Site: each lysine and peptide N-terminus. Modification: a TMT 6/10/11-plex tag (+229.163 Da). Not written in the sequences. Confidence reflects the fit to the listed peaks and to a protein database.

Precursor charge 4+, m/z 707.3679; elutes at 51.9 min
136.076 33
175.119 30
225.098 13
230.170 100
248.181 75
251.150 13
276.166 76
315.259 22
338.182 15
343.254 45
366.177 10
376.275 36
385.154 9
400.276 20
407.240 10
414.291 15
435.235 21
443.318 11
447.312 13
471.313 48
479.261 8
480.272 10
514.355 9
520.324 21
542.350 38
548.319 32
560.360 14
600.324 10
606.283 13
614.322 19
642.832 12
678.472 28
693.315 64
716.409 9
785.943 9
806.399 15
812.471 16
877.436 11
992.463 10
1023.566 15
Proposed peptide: PLSHLPALVSDPNYTDAISNTDTR
Assignment confidence: good
PTMs: only the fixed ones
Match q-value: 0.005
Protein match: Hemocyanin type 2 (A0A7R6MNQ8)
Neutral mass: 2825.442 Da
Order not fixed by the main ion series: P1-N13, Y14-T15, N20-D22
Peak annotations: 230.170 = intact tag; 276.166 = y2; 693.315 = y6; 136.076 = imm Y; 175.119 = y1; 435.235 = SHLP internal; 806.399 = y7; 338.182 = LSH internal; 606.283 = y5; 877.436 = y8; 992.463 = y9; 785.943 = b13^2

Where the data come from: Species: Haliotis discus hannai. The study asks why abalone movement behaviour differs between day and night. Cerebral ganglia of Haliotis discus hannai were collected at midnight (group D) and noon (group L) and compared by TMT quantitative proteomics; the labelled peptide mix was fractionated into 10 fractions, each run once. Sample details: run type: fraction series; material: cerebral ganglion; time of day: 00:00 (group D) and 12:00 (group L) mixed in TMT set. Enzyme: trypsin. Peptides were fragmented with HCD and the spectra were recorded on LTQ FT.